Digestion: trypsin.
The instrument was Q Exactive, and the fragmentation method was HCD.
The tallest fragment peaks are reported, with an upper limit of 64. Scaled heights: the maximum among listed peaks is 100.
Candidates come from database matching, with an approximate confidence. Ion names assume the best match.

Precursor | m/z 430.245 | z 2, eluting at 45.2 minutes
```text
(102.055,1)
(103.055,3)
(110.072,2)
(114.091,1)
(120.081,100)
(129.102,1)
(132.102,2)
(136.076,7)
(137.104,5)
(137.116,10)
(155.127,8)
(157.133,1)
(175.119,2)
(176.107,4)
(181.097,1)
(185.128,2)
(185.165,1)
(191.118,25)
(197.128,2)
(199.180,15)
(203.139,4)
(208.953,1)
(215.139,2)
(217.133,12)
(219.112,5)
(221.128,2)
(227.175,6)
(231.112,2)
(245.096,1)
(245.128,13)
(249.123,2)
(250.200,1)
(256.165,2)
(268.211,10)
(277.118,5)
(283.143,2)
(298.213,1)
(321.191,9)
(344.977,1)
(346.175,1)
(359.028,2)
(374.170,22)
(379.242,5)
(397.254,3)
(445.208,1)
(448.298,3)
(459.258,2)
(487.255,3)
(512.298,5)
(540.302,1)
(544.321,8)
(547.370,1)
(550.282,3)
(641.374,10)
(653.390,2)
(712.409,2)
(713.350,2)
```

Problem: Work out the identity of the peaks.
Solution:
155.127  y1+
268.211  y2+
397.254  y3+
544.321  y4+
641.374  y5+
321.191  y5++
712.409  y6+
219.112  b2+
137.116  y1-H2O+
250.200  y2-H2O+
379.242  y3-H2O+
191.118  a2+
217.133  int. PF-CO
245.128  int. PF
249.123  int. FE-CO
277.118  int. FE
374.170  int. PFE
445.208  int. APFE
487.255  int. PFEI
102.055  imm E
120.081  imm F

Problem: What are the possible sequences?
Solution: FAPFEIK(+8) - 99%

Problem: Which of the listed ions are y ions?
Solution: y1, y2, y3, y4, y5 and y6.

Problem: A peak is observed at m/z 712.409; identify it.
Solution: The ion y6+ gives the peak at m/z 712.409; it corresponds to the last 6 residues (APFEIK), charge 1+.

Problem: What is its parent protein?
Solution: Chromatin assembly factor 1 subunit A (CHAF1A, Q13111), residues 468 to 474.